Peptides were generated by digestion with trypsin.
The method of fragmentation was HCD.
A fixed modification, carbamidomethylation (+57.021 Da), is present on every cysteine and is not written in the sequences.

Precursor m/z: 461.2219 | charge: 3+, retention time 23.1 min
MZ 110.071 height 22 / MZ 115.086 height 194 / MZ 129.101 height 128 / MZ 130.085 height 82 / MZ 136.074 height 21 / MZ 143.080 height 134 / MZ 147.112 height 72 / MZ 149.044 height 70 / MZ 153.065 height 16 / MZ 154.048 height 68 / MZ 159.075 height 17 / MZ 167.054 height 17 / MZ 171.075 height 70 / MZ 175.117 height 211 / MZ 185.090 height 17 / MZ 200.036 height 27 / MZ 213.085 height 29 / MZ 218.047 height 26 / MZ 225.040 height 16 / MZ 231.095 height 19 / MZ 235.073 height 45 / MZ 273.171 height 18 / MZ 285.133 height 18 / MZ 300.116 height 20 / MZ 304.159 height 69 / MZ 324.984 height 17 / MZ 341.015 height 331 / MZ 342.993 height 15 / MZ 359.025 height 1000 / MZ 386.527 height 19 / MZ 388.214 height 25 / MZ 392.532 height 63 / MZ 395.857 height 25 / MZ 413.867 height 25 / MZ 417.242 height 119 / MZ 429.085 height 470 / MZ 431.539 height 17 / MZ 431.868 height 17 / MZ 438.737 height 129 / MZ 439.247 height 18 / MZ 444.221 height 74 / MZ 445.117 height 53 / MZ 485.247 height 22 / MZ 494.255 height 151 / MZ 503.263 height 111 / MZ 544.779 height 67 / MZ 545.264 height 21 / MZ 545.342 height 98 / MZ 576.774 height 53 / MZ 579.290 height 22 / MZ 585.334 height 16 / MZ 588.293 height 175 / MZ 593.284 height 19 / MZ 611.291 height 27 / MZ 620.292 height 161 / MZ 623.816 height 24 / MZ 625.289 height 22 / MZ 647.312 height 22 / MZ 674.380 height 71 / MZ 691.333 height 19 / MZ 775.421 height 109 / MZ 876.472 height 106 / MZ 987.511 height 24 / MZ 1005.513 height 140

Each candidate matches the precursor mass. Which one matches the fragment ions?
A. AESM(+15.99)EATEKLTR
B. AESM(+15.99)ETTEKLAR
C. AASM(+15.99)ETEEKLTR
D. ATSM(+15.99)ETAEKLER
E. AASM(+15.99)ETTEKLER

Best fit: E
Ion matches (b and y): 1 for A, 1 for B, 10 for C, 6 for D and 15 for E.

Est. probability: 0.99
Matched peaks:
- y1, 175.117
- a2, 115.086
- y10-CH4SO++, 588.293
- y10++, 620.292
- y8-H2O++, 494.255
- y8, 1005.513
- b2, 143.080
- y7++, 438.737
- y3, 417.242
- y8++, 503.263
- y6, 775.421
- y7, 876.472
- y4, 545.342
- y5, 674.380
- y2, 304.159
- y9-CH4SO++, 544.779
- y9++, 576.774
- y10-H2O++, 611.291
- y10+++, 413.867
- y6++, 388.214
- y8-H2O, 987.511
- precursor++, 691.333
- y4++, 273.171